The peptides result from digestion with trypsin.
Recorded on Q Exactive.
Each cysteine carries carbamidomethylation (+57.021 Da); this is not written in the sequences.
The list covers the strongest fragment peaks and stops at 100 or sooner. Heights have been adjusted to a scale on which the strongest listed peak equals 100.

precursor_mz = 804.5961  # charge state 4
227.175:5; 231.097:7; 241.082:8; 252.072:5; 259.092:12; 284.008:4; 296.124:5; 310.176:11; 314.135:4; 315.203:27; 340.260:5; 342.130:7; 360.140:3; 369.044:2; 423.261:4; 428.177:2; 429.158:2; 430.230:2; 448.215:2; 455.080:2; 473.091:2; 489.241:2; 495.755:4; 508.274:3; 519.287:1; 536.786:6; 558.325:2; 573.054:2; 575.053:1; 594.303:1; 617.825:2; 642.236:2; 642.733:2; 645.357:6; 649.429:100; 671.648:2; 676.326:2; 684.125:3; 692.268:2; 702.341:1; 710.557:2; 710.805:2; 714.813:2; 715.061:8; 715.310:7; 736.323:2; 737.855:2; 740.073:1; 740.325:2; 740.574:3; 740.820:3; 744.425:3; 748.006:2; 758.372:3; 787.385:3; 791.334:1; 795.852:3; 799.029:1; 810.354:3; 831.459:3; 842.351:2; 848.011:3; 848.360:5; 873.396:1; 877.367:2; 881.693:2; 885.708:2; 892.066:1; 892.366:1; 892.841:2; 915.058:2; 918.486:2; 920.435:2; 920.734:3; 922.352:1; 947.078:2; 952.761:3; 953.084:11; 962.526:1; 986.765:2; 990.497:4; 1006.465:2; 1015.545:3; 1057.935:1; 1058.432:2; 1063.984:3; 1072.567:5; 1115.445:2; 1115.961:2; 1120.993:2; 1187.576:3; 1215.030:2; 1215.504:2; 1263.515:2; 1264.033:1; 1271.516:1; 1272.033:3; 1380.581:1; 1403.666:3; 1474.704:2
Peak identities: [(315.203, "y3"), (430.230, "y4"), (558.325, "y5"), (645.357, "y6"), (744.425, "y7"), (831.459, "y8"), (918.486, "y9"), (1015.545, "y10"), (508.274, "y10^2"), (1072.567, "y11"), (536.786, "y11^2"), (1187.576, "y12"), (594.303, "y12^2"), (1403.666, "y14"), (702.341, "y14^2"), (1474.704, "y15"), (737.855, "y15^2"), (787.385, "y16^2"), (920.435, "y18^2"), (1006.465, "y20^2"), (1063.984, "y21^2"), (1120.993, "y22^2"), (1215.030, "y24^2"), (810.354, "y24^3"), (848.360, "y25^3"), (714.813, "y28^4"), (740.073, "y29^4"), (259.092, "b2"), (360.140, "b3"), (241.082, "b2-H2O"), (342.130, "b3-H2O"), (231.097, "a2"), (296.124, "internal PSE-H2O"), (314.135, "internal PSE"), (428.177, "internal PSEN"), (715.061, "y28^4 iso1"), (715.310, "y28^4 iso2"), (740.325, "y29^4 iso1"), (740.574, "y29^4 iso2"), (740.820, "y29^4 iso3")]
ID: EETPSENGMNN(deam)GDHEVASEDGPSSVSKDPAK
Probability correct: 90%
Runners-up: EETPSENGMN(deam)NGDHEVASEDGPSSVSKDPAK, probability 5%
Too few site-determining ions to place the modification firmly.
PTMs: deamidation on N11
Precursor mass error: +2.3 ppm
Matched intensity: 40%
Cleavages seen: 21 of 30
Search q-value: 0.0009
Order not shown by the fragments: P4-E6, G8-M9, G12-D13, H14-E15, S18-E19, P29-K31